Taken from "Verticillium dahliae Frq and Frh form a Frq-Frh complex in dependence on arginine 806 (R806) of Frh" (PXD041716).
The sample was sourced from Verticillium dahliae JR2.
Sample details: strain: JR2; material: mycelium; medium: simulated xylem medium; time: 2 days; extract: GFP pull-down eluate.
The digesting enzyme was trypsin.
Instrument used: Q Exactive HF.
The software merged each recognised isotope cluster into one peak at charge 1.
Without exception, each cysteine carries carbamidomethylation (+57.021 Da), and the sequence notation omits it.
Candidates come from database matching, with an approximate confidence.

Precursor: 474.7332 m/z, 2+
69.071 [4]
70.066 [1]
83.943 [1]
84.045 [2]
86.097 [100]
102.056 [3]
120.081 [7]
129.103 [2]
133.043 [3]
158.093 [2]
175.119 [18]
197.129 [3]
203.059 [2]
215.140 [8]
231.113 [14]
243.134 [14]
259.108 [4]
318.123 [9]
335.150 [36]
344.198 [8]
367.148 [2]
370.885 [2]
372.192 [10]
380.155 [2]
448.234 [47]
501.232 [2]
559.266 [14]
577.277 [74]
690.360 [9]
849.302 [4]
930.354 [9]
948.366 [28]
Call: (-17.03)-QFIEICR
Certainty: firm, 99%
Competing matches: none found
Modifications: cyclisation to pyroglutamate on the N-terminus
Molecular formula: C42H65N11O12S
Calculated monoisotopic mass: 947.4535 Da
Precursor mass error: -1.7 ppm
Explained intensity: 87%
Protein match: 60S ribosomal protein L38 (BJF96_g6212, A0A2J8DC25)
Species: Verticillium dahliae
Residues whose order the peaks leave open: Q1-F2
Identified fragments:
- 84.045: a1
- 86.097: imm(L/I)
- 102.056: imm(E)
- 120.081: imm(F)
- 133.043: imm(C(cam))
- 158.093: y1-NH3
- 175.119: y1
- 215.140: internal IE-CO
- 231.113: a2
- 243.134: internal IE
- 259.108: b2
- 318.123: y2-NH3
- 335.150: y2
- 344.198: a3
- 372.192: b3
- 448.234: y3
- 501.232: b4
- 559.266: y4-H2O
- 577.277: y4
- 690.360: y5